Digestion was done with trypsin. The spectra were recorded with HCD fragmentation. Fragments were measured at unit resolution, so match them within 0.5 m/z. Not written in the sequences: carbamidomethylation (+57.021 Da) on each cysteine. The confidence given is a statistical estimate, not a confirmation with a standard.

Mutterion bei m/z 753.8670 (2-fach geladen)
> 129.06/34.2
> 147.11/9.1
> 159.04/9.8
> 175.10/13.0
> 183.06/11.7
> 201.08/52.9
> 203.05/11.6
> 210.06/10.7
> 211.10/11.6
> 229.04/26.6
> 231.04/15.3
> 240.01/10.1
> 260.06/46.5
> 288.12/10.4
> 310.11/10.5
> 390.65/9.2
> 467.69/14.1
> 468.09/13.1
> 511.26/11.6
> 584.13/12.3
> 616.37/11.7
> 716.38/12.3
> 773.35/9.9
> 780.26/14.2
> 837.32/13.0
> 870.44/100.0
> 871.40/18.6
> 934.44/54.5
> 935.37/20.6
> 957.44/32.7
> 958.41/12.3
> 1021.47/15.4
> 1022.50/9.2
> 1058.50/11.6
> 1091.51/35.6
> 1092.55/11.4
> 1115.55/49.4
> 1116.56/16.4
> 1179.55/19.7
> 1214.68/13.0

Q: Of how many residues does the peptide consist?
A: 14 residues in total.

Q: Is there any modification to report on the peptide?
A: Yes, oxidation on M12.

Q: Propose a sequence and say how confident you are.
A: EVVGTSPGPVFM(+15.99)DR, near certain

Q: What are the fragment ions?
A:
| m/z | ion |
|---|---|
| 175.10 | y1 |
| 584.13 | y4 |
| 780.26 | y6 |
| 837.32 | y7 |
| 934.44 | y8 |
| 467.69 | y8++ |
| 1021.47 | y9 |
| 511.26 | y9++ |
| 1179.55 | y11 |
| 229.04 | b2 |
| 211.10 | b2-H2O |
| 310.11 | b3-H2O |
| 201.08 | a2 |
| 935.37 | y8 M+1 |
| 1022.50 | y9 M+1 |

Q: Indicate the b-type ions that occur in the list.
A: b2.

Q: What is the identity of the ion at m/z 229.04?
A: That's b2 at m/z 229.04, in other words the first 2 residues (EV), charge 1+.

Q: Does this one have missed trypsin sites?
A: No missed cleavages.

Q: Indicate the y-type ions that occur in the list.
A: y1, y4, y6, y7, y8, y9 and y11.